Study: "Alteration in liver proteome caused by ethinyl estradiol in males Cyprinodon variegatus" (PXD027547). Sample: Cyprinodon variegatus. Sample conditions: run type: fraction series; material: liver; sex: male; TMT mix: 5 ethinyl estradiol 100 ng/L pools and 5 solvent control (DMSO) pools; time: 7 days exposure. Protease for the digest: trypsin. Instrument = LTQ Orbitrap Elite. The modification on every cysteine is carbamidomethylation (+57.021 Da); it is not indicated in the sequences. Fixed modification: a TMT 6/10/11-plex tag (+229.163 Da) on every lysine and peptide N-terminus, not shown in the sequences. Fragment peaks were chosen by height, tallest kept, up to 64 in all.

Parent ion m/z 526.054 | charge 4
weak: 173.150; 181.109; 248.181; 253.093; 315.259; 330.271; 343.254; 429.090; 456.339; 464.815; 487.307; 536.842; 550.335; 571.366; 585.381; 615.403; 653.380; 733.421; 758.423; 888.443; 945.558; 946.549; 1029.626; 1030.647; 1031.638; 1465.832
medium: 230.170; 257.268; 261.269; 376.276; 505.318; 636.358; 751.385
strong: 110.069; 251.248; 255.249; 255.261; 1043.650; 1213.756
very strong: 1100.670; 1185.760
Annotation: y1 at 376.276, y2 at 505.318, y3 at 636.358, y4 at 751.385, y5 at 888.443, b1 at 343.254, b2 at 456.339, b3 at 571.366, b4^2 at 464.815, b5 at 1043.650, b6 at 1100.670, b7 at 1213.756, b9 at 1465.832, b9^2 at 733.421, y2-H2O at 487.307, a1 at 315.259, a7 at 1185.760, internal HD at 253.093, H immonium at 110.069, tag ion at 230.170
Peptide matches:
  LIDKDGIHDMEK, confident
Modified residues: only the fixed ones
Backbone bonds with an ion: 11 of 11
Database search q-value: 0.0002
Protein: Proteasome subunit beta (A0A3Q2D826)
Location: 182-193
Organism: Cyprinodon variegatus
Measured neutral mass: 2100.187 Da